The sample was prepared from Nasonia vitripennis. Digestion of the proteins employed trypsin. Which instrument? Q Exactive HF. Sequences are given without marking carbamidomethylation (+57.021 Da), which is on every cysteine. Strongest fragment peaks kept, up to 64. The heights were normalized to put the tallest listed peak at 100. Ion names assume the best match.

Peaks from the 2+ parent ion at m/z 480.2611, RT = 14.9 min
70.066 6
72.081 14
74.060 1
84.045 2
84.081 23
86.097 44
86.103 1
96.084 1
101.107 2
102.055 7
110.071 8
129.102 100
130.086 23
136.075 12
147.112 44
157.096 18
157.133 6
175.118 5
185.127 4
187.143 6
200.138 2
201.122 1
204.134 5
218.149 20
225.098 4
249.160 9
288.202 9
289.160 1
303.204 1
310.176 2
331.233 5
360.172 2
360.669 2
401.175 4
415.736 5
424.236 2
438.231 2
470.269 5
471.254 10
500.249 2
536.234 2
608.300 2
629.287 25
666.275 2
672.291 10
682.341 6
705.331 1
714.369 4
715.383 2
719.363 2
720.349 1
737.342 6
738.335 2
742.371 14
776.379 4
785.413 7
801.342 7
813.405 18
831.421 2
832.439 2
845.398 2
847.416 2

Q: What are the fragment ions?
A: y1 +K 147.112, y2 +A 218.149, y3 +L 331.233, y7++ 415.736, b3 +ERD 401.175, b4 +V 500.249, b5 +E 629.287, b6 +L 742.371, b7 +A 813.405, y1-H2O 129.102, y1-NH3 130.086, y2-H2O 200.138, y2-NH3 201.122, a1 102.055, a7 785.413, prec-H2O++ 471.254, int LA-CO 157.133, int LA 185.127, imm(V) 72.081, imm(E-H2O) 84.045, imm(K-NH3) 84.081, imm(L/I) 86.097, imm(K) 101.107

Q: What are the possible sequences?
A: ERDVELAK
Reliability: 99%

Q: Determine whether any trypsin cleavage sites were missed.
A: 1, namely after R2.